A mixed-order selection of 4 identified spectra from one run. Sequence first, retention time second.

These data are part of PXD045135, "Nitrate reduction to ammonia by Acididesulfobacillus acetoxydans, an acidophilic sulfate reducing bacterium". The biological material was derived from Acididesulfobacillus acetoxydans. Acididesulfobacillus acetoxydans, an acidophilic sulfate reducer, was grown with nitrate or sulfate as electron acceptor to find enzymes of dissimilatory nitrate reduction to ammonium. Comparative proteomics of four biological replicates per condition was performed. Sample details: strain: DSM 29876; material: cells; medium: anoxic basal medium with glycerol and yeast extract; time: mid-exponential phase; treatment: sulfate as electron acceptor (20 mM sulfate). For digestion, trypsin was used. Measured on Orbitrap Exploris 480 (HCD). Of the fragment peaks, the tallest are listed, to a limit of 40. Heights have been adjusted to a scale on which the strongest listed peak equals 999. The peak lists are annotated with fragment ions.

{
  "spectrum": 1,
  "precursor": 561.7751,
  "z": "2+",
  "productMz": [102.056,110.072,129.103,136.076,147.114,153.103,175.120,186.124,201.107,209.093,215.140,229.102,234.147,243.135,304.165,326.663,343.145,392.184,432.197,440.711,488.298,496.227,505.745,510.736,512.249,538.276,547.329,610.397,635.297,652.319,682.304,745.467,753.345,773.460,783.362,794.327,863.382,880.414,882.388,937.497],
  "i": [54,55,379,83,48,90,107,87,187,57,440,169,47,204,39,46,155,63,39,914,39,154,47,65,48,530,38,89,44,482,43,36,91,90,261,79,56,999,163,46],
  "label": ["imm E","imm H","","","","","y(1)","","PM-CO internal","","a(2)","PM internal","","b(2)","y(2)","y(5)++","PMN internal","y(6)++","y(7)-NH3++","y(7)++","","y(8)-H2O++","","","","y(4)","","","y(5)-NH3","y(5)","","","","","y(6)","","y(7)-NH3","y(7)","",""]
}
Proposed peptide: LEPMNPHER
Certainty: 99%
Alternative assignments: none
Eluted at 13.5 min

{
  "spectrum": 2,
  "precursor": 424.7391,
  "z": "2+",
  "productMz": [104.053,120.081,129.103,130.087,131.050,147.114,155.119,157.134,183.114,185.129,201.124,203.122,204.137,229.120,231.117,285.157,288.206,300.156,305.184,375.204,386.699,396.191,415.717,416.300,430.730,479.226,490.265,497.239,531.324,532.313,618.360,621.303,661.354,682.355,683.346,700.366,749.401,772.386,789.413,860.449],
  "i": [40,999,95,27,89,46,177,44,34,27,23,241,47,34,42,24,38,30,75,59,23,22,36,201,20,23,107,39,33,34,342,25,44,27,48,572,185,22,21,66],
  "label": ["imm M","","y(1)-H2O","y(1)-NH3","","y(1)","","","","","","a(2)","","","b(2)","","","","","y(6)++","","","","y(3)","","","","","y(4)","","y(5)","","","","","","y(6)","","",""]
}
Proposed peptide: VMSDIRK
Certainty: 99%
Alternative assignments: none
Eluted at 9.3 min

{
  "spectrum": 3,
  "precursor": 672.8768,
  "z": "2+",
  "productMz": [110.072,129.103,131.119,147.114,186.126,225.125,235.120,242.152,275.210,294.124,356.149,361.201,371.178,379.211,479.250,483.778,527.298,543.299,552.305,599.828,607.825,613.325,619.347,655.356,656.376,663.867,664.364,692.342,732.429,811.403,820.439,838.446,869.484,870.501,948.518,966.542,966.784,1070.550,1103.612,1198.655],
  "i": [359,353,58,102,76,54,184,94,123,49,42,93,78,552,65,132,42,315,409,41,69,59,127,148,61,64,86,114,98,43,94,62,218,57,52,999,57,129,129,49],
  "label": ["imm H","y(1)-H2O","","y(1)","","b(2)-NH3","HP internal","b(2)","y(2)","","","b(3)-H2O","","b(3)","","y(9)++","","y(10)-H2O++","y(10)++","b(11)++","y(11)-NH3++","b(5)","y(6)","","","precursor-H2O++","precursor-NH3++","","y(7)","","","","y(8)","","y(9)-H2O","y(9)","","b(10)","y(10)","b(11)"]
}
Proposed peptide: LQHPHISAGEKK
Certainty: 99%
Alternative assignments: none
Eluted at 6.7 min

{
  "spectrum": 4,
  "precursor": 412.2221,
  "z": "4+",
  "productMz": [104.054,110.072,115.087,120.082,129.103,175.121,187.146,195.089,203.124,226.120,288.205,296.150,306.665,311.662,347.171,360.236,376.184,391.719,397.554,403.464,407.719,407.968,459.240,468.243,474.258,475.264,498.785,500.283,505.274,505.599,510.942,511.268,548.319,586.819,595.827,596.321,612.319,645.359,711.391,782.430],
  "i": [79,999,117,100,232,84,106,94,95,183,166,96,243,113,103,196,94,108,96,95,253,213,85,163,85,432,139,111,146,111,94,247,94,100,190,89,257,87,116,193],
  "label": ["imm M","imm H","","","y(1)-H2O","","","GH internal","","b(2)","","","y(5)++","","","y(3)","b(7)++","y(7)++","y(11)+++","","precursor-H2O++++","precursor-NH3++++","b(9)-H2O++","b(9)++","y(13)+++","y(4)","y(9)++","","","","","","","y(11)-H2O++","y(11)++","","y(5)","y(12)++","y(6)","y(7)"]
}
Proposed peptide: PQMVGHTIAVHDGRK
Certainty: 99%
Alternative assignments: none
Eluted at 16.8 min